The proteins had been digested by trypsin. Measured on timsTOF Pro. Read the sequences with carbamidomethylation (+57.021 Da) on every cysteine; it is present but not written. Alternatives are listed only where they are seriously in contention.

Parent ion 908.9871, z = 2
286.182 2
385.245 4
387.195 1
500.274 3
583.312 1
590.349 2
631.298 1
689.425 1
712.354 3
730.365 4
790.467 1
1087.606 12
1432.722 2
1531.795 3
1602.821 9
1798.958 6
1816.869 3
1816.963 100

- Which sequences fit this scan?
  TIAVDTEPEATVESVKK
Posterior probability: 99%

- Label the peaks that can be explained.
  590.349 -> y5, 689.425 -> y6, 790.467 -> y7, 1087.606 -> y10, 1432.722 -> y13, 1531.795 -> y14, 1602.821 -> y15, 385.245 -> b4, 500.274 -> b5, 730.365 -> b7, 583.312 -> b6-18, 712.354 -> b7-18, 1816.963 -> precursor

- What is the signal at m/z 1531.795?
  m/z 1531.795 = y14; the last 14 residues (VDTEPEATVESVKK), charge 1+.

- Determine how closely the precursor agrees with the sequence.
  The m/z should be 908.9806 in theory, so the error is +7.2 ppm.

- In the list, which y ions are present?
  y5, y6, y7, y10, y13, y14 and y15.

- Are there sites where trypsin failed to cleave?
  1 skipped, after K16.